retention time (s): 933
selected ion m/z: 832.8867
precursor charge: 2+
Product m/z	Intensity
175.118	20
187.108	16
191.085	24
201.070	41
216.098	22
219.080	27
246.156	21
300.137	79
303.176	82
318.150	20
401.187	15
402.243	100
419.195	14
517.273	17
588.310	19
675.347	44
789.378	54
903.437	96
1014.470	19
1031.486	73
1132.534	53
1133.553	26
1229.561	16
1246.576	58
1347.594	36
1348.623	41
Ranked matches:
* MSVTNTQNNSADVGAR | 0.99
Error: +0.3 ppm
Explained intensity: 90%
Bonds covered: 14 of 15
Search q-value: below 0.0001
Protein match: Holdfast attachment protein hfaD (hfaD, A0A0H3CAJ3)
Location: 368-383
Species: Caulobacter vibrioides
Neutral mass: 1663.759 Da
Stretches of unproven order: M1-S2
Ions assigned:
m/z 175.118: y(1)
m/z 246.156: y(2)
m/z 303.176: y(3)
m/z 402.243: y(4)
m/z 517.273: y(5)
m/z 588.310: y(6)
m/z 675.347: y(7)
m/z 789.378: y(8)
m/z 903.437: y(9)
m/z 1031.486: y(10)
m/z 1132.534: y(11)
m/z 1246.576: y(12)
m/z 219.080: b(2)
m/z 318.150: b(3)
m/z 419.195: b(4)
m/z 1014.470: y(10)-NH3
m/z 1229.561: y(12)-NH3
m/z 201.070: b(2)-H2O
m/z 300.137: b(3)-H2O
m/z 401.187: b(4)-H2O
m/z 191.085: a(2)
m/z 187.108: int SV
m/z 216.098: int TN

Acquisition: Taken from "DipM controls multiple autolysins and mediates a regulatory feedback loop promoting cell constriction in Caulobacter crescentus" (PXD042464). Species of origin: Caulobacter vibrioides. Experimental condition: strain: NA1000 derivative; material: cells; extract: anti-FLAG co-immunoprecipitation after formaldehyde crosslinking. Cleaved with trypsin. Acquisition details: instrument Q Exactive Plus, fragmentation HCD.